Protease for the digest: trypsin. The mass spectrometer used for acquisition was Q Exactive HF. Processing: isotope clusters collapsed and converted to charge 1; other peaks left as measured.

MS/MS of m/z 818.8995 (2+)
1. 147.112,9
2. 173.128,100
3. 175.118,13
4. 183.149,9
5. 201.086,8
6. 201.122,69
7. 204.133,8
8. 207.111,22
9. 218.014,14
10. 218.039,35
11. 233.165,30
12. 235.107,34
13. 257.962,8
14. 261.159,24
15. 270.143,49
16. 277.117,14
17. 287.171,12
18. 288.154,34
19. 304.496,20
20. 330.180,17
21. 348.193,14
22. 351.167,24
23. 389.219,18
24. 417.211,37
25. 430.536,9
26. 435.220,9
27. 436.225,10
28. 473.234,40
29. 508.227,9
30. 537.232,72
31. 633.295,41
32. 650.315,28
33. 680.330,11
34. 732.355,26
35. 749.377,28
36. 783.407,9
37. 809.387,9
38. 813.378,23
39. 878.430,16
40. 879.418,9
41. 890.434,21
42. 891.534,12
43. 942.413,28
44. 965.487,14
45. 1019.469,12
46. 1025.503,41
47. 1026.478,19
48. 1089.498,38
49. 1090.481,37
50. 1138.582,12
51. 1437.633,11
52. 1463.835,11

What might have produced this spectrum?
SLSFLFEYIGEM(+15.99)GK
Confidence: high
Alternatives: nothing close

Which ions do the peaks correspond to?
173.13 [a2] | 537.23 [y5] | 201.12 [b2] | 270.14 [b3-H2O] | 633.30 [y6-NH3] | 473.23 [y5-CH4SO] | 1089.50 [y9] | 417.21 [b4-H2O] | 235.11 [int SF] | 288.15 [b3] | 233.17 [int FL-CO] | 942.41 [y8] | 650.32 [y6] | 749.38 [y7-CH4SO] | 261.16 [int FL] | 351.17 [y3] | 813.38 [y7] | 207.11 [int SF-CO] | 330.18 [int LSF-H2O] | 348.19 [int LSF] | 277.12 [int FE] | 287.17 [y3-CH4SO] | 435.22 [b4] | 147.11 [y1] | 204.13 [y2]

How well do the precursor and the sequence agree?
Calculation gives m/z 818.9000, hence an error of -0.6 ppm.

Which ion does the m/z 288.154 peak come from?
At m/z 288.154: b3, corresponding to the first 3 residues (SLS), charge 1+.

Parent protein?
Splicing factor 3B subunit 1 (SF3B1, O75533), residues 1150 to 1163.

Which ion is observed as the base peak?
m/z 173.128 is a2: the first 2 residues (SL), charge 1+, minus CO.